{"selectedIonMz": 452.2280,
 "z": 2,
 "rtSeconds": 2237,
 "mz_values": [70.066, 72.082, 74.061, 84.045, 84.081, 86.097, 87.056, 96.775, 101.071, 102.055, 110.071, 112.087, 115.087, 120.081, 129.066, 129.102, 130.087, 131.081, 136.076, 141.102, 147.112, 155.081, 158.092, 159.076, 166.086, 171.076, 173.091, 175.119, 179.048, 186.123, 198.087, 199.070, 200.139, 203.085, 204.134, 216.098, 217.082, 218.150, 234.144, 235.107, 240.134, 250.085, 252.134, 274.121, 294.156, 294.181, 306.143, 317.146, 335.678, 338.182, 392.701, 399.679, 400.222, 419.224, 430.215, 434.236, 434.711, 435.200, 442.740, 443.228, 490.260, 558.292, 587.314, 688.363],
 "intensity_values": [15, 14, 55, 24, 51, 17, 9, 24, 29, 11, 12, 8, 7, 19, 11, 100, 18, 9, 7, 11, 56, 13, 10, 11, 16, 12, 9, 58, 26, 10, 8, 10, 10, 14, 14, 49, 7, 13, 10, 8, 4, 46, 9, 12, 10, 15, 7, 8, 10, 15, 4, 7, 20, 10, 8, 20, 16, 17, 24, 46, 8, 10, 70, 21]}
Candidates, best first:
1. TNTPASGGAK | almost certain
Modified residues: none
Calculated monoisotopic mass: 902.4458 Da
Error: -4.8 ppm
Matched intensity: 47%
Identified fragments:
| m/z | ion |
|---|---|
| 147.112 | y1 |
| 218.150 | y2 |
| 419.224 | y5 |
| 490.260 | y6 |
| 587.314 | y7 |
| 294.156 | y7++ |
| 688.363 | y8 |
| 216.098 | b2 |
| 317.146 | b3 |
| 129.102 | y1-H2O |
| 130.087 | y1-NH3 |
| 200.139 | y2-H2O |
| 335.678 | y8-H2O++ |
| 392.701 | y9-H2O++ |
| 198.087 | b2-H2O |
| 199.070 | b2-NH3 |
| 74.061 | a1 |
| 443.228 | prec-H2O++ |
| 70.066 | immonium P |
| 84.081 | immonium K-NH3 |
| 87.056 | immonium N |

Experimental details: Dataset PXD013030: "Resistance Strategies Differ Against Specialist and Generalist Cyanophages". Sample details: organism: Synechococcus; treatment: cyanophage infection. Enzyme used for proteolysis: trypsin. Fragmentation by HCD; spectra measured on Q Exactive.